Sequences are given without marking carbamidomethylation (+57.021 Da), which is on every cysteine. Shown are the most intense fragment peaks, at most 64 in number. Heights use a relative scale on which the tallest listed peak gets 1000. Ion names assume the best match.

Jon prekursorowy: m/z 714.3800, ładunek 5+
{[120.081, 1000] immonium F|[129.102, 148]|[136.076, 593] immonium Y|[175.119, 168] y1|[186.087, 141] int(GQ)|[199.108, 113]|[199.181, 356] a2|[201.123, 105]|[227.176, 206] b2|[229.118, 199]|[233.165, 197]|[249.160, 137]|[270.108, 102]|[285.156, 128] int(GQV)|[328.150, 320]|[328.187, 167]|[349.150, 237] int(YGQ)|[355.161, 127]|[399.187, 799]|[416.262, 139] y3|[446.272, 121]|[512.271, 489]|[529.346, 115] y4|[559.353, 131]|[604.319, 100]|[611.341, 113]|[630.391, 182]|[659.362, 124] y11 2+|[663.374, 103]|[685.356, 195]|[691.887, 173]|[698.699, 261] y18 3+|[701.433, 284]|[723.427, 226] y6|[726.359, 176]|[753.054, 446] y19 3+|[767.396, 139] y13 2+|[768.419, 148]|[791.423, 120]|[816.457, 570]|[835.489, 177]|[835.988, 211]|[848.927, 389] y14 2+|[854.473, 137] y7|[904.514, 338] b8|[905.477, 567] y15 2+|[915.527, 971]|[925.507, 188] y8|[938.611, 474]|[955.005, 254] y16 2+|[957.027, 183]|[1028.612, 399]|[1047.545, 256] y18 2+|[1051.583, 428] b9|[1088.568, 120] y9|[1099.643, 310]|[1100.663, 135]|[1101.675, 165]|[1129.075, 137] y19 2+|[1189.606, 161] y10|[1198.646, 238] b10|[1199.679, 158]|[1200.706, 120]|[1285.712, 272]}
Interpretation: ILVKETGYFFIYGQVLYTDKTYAMGHLIQR
Conf.: 0.99
From protein: Tumor necrosis factor ligand superfamily member 13B (TNFSF13B, Q9Y275) | Neutral mass: 3566.864 Da | Order taken from the database: V3-Y8, G13-Q14, T18-D19, G25-H26, I28-Q29

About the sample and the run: The biological material was derived from Homo sapiens. Protease used: trypsin. Fragmentation type: HCD.